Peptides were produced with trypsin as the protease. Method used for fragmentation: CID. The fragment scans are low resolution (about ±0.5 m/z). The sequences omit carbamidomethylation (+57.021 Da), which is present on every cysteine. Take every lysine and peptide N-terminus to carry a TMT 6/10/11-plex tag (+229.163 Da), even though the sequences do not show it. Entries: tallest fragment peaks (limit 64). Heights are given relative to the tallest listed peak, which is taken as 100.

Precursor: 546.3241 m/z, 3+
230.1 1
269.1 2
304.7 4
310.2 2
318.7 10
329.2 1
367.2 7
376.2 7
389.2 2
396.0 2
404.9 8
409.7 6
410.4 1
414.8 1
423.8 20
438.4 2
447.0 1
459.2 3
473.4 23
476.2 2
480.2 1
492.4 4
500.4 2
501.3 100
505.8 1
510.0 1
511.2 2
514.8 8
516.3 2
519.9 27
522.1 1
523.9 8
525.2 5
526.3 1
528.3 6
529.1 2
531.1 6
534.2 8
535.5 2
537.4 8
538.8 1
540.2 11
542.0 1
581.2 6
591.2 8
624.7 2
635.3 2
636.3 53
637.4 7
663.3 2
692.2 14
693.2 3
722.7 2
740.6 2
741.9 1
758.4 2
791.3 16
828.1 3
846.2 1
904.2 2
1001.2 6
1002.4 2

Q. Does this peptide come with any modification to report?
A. No, nothing to report.

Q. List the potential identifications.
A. HLGVPIVTDSTLR 99%

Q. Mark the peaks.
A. 476.2 y4+, 591.2 y5+ +D, 692.2 y6+ +T, 791.3 y7+ +V, 501.3 y9++ +PI, 367.2 b1+ +H, 636.3 b4+ +LGV, 318.7 b4++, 423.8 b6++ +PI, 473.4 b7++ +V, 523.9 b8++ +T, 581.2 b9++ +D, 459.2 y4-NH3+, 492.4 y9-H2O++, 514.8 b8-H2O++, 540.2 parent-H2O+++, 637.4 b4+ isotope, 693.2 y6+ isotope